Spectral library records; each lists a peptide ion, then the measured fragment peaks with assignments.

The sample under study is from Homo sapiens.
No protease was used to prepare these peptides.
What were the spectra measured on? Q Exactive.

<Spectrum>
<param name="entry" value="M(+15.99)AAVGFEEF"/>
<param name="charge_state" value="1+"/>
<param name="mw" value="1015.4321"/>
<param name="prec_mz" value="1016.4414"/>
<Mz>1066.483 389.186 290.117 129.102 727.329 274.092 722.315 219.080 361.190 204.087 952.466 262.123 1005.463 851.363 562.248 152.057 529.280 798.360 226.119 446.207 593.276 166.086 633.286 120.079 495.262 463.182 138.056 998.437 484.241 168.066 376.188 628.265 885.372 244.130 831.907 334.140 494.207 495.338 355.161 534.222 228.135 123.825 136.062 491.221 426.601 449.087 417.158 433.208 267.134 338.447 199.107 123.833 240.134 200.140 211.144 186.076 121.029 148.779 136.076 126.056 153.419 133.018 138.967</Mz>
<h>100 71 68 66 59 48 48 44 41 39 39 36 34 34 33 32 32 32 30 30 29 29 28 28 26 26 26 25 25 24 23 23 21 20 20 20 20 20 18 18 18 17 17 16 15 14 14 14 14 13 12 12 11 11 11 11 10 10 9 9 8 8 8</h>
<annotation>"" "b4" "b3" "" "y6" "" "b7" "b2" "a4" "" "" "a3" "" "b8" "" "" "b6-CH4SO" "y7" "b3-CH4SO" "b5" "b6" "y1" "" "imm(F)" "" "int GFEE" "" "p-H2O" "" "" "" "y5" "" "" "" "int GFE" "" "" "" "" "int AVG" "" "" "" "" "" "" "int VGFE" "" "" "" "" "" "" "" "" "" "" "" "" "" "" ""</annotation>
</Spectrum>
Conf.: 99%

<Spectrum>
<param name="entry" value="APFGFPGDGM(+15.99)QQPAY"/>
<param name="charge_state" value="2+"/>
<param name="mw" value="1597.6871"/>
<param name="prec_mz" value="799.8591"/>
<Mz>350.171 169.097 141.102 751.407 133.086 730.281 520.256 1249.519 375.203 120.079 152.057 602.225 993.410 136.062 789.353 619.246 1121.456 136.075 492.268 1185.519 253.118 123.047 1250.556 330.059 1138.483 492.143 312.049 623.321 666.297 177.112 397.185 182.081 759.904 342.726 200.102 243.124 155.070 278.413 460.222 129.102 136.907 121.603 137.059</Mz>
<h>100 71 41 38 36 35 34 33 29 25 25 24 23 21 19 17 16 16 16 16 15 14 14 13 12 11 11 10 10 10 10 9 9 9 8 8 8 8 8 7 5 5 5</h>
<annotation>"y3" "b2" "a2" "" "" "" "b5" "b12" "" "imm(F)" "" "int PGDGM(+15.99)Q" "b10" "" "b8" "" "" "imm(Y)" "" "" "y2" "" "" "" "" "" "" "" "" "" "" "y1" "" "" "" "" "" "" "y4-H2O" "" "" "" ""</annotation>
</Spectrum>
Conf.: 99%

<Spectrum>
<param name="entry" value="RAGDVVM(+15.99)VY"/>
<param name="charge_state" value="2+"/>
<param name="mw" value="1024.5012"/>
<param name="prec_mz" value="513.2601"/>
<Mz>745.366 598.331 499.261 816.439 681.367 182.081 844.433 136.076 400.193 653.373 752.439 570.336 281.149 961.506 165.055 219.116 247.111 129.102 780.446 571.328 120.079 428.187 299.139 341.187 166.086 472.242 646.298 364.183 666.394 637.375 471.262 580.318 582.336 320.160 597.346 183.113 498.276</Mz>
<h>100 99 32 24 23 16 15 15 14 14 14 11 10 9 8 7 4 4 4 3 2 2 2 2 2 2 1 1 1 1 1 1 1 1 1 1 1</h>
<annotation>"b7" "b6" "b5" "a8" "b7-CH4SO" "y1" "b8" "imm(Y)" "b4" "" "" "a6" "y2" "" "" "int VM(+15.99)-CO" "int VM(+15.99)" "" "" "" "" "y3" "" "" "" "" "" "b7-H2O++" "" "" "" "b6-H2O" "" "" "" "" ""</annotation>
</Spectrum>
Conf.: 99%

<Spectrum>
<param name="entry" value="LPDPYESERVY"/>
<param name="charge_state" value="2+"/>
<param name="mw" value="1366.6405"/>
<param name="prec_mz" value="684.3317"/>
<Mz>1042.486 956.447 1069.531 855.398 1157.511 1254.565 298.176 1367.645 1168.601 727.341 359.028 213.087 782.367 945.431 653.328 429.089 326.170 819.384 199.108 355.069 197.128 411.259 798.378 171.113 338.183 183.149 966.451 229.118 1067.500 1071.526 185.092 169.134 1138.547 383.265 762.347 211.144 136.076 280.166 201.124 390.166 1349.651 233.129 1170.594 261.123 239.095 1024.471 310.213 393.249 663.297 120.079 437.250 182.082 299.062 710.318 1139.521 764.354 185.165 861.406 566.292 1265.645 175.120 1140.499 548.267 419.225</Mz>
<h>100 69 44 32 24 24 20 19 17 16 13 13 13 12 11 8 8 8 7 6 6 5 5 5 5 4 4 4 4 4 3 3 3 3 3 3 2 2 2 2 2 2 2 2 2 2 2 2 2 2 2 2 2 2 2 1 1 1 1 1 1 1 1 1</h>
<annotation>"y8" "" "" "" "y9" "y10" "a3" "p" "" "" "" "int PD" "y6" "y7" "y5" "" "b3" "" "" "" "" "" "" "" "" "a2" "" "" "" "" "int PD-CO" "" "" "" "" "b2" "imm(Y)" "" "" "int PYE" "" "int PY-CO" "" "int PY" "" "y8-H2O" "" "" "" "" "y3" "y1" "" "" "" "y6-H2O" "" "" "y4" "" "" "" "" ""</annotation>
</Spectrum>
Conf.: 98%

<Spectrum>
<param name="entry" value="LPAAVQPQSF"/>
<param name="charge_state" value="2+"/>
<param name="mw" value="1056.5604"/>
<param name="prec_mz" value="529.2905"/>
<Mz>580.346 166.086 943.418 226.119 253.119 467.262 452.287 339.203 120.075 353.218 136.076 461.202 240.134 478.230 424.293 469.314 846.365 460.219 313.151 182.081 805.459 311.208 207.113 779.408 183.149 552.356 563.322 325.224 211.144 443.192 329.101 169.097 337.150 282.183 694.428 717.322 677.400 205.118 464.250 132.102 584.183 568.309 551.290 235.110 450.243 597.334 588.275 351.167 664.377 296.125 761.356 295.140 692.372 363.167 395.240 390.207 166.054 422.240 555.219 356.230 845.367 209.093 714.378 228.135</Mz>
<h>100 61 50 49 46 42 36 36 33 27 23 22 21 21 19 18 17 16 15 13 13 13 13 12 12 10 10 9 8 8 8 8 7 7 7 7 7 7 6 6 6 6 5 5 5 5 5 5 5 5 4 4 4 4 4 4 4 4 4 4 4 4 4 4</h>
<annotation>"b6" "y1" "" "int QP" "y2" "int PAAVQ" "b5" "int PAAV" "" "b4" "" "y4-NH3" "int PAA" "y4" "a5" "" "" "y4-H2O" "int PQS" "" "b8" "" "" "" "a2" "" "b6-NH3" "a4" "b2" "" "" "int PA" "" "b3" "" "" "b7" "" "" "" "" "" "" "y2-H2O" "" "" "y5-H2O" "" "" "" "" "int PQS-H2O" "" "y3-H2O" "" "" "" "" "" "" "" "" "" "int VQ"</annotation>
</Spectrum>
Conf.: 99%

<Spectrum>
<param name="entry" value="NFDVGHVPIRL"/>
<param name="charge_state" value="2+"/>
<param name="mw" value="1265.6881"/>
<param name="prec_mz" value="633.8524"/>
<Mz>791.488 498.340 1005.580 1266.694 890.555 734.467 597.407 234.123 262.118 377.145 670.294 1162.636 769.361 1153.623 642.299 741.367 120.077 576.831 678.404 385.255 294.156 892.505 360.118 625.348 217.098 245.092 1232.647 801.471 481.314 653.273 1136.586 288.203 1049.548 409.182 752.337 195.088 625.840 777.472 237.135 533.233 175.087 359.135 484.325 774.462 988.554 665.297 476.213 508.252 621.382 393.224 900.540 367.245 566.234 130.065 343.092 1152.653 655.317 389.240 448.218 318.108 271.176 401.287 624.848 187.108</Mz>
<h>100 88 73 49 45 36 33 32 29 28 21 20 17 14 10 9 8 7 7 6 6 6 6 5 5 5 5 5 5 4 3 3 3 3 3 3 2 2 2 2 2 2 2 2 2 2 2 2 2 2 2 2 2 2 2 2 1 1 1 1 1 1 1 1</h>
<annotation>"y7" "y4" "y9" "p" "y8" "y6" "y5" "a2" "b2" "b3" "b6" "" "b7" "" "a6" "a7" "" "y10++" "" "" "int VGH" "" "b3-NH3" "" "" "b2-NH3" "" "" "y4-NH3" "b6-NH3" "" "y2" "" "int DVGH" "b7-NH3" "int GH" "" "" "int HV" "b5" "" "b3-H2O" "" "y7-NH3" "y9-NH3" "" "b4" "" "" "int VGHV" "" "int PIR" "" "" "" "y10" "" "" "a4" "" "y2-NH3" "y3" "p-H2O++" ""</annotation>
</Spectrum>
Conf.: 99%